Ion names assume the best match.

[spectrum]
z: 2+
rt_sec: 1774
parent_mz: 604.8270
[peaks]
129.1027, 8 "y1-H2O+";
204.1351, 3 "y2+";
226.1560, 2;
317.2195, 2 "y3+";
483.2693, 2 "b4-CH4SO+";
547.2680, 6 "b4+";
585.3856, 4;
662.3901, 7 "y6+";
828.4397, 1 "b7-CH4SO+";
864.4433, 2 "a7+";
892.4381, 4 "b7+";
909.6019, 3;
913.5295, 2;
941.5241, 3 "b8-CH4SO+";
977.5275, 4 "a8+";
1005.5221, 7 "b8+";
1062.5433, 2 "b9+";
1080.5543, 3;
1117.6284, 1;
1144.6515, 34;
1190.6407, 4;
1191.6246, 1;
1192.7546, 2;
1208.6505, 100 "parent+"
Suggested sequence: RM[+15.9949]KDPTFLGK [good, 90%]
Modified residues: oxidation on M2
Mass error: +0.9 ppm
Source protein: Protein TASOR 2 (TASOR2, Q5VWN6)
Species: Homo sapiens
Order not shown by the fragments: R1-D4, P5-F7

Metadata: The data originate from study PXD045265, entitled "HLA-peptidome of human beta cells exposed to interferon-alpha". The sample derives from Homo sapiens. HLA-I immunoprecipitation with W6/32 antibody, peptides eluted in 10% acetic acid, fractionated by RP-HPLC (odd/even pools), analysed on Ultimate 3000 RSLCnano with Fusion Lumos, C18 column, DDA, label-free. Recorded for this sample: strain: ECN90 beta-cell line; material: pancreatic beta cells; treatment: interferon-alpha; fraction: odd HPLC fractions pool. Enzyme: none (no digestion step).